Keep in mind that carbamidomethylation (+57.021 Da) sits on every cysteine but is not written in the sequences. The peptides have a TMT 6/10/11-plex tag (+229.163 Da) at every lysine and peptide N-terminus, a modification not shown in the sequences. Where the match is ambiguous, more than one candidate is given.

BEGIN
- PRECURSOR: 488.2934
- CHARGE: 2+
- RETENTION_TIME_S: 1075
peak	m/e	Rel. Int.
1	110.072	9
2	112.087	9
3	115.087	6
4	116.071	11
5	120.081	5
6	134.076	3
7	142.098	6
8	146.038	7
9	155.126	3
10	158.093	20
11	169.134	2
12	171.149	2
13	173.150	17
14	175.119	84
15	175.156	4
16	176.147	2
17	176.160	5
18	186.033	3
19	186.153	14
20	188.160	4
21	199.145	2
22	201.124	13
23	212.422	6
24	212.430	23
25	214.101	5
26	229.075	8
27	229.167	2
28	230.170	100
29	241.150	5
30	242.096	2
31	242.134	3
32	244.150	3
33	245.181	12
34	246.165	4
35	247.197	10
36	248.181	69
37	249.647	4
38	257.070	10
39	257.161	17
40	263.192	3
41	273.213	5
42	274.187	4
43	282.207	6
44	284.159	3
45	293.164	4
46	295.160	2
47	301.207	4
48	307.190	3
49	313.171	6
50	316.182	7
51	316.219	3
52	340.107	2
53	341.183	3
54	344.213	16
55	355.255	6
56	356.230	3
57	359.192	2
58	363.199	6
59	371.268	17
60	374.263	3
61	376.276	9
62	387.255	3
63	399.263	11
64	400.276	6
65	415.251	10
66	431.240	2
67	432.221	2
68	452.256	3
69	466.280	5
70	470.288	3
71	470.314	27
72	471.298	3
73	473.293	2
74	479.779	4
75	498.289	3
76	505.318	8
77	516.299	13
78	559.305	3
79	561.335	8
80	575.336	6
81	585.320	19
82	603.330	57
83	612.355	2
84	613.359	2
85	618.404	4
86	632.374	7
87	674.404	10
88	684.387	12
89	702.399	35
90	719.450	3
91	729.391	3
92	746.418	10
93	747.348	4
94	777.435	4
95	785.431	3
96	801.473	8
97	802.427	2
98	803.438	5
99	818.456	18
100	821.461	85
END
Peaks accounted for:
  175.119 y1
  274.187 y2
  561.335 y5
  632.374 y6
  344.213 b1
  415.251 b2
  516.299 b3
  603.330 b4
  702.399 b5
  801.473 b6
  158.093 y1-NH3
  257.161 y2-NH3
  356.230 y3-NH3
  498.289 b3-H2O
  585.320 b4-H2O
  684.387 b5-H2O
  316.219 a1
  387.255 a2
  575.336 a4
  674.404 a5
  479.779 parent-NH3++
  359.192 internal-ATSV
  112.087 Imm-R-NH3
  230.170 intact tag
Sequence: NATSVVR
Match confidence: very high
Theoretical neutral mass: 974.5712 Da; Matched intensity: 43%; Protein: Pyruvate kinase (Synpcc7942_0098, Q31S39); Position in protein: 558-564; Species: Synechococcus elongatus; Neutral mass: 974.572 Da

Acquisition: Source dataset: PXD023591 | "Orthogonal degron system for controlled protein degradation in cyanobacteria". The sample was taken from Synechococcus elongatus PCC 7942 = FACHB-805. Sample details: strain: PCC 7942; method: TMT labelling, nanoLC-MS/MS Q Exactive HF-X, HCD DDA; mixed conditions: uninduced, 2 h induced, 4 h induced degron system (3 replicates each). The proteins were cleaved with trypsin.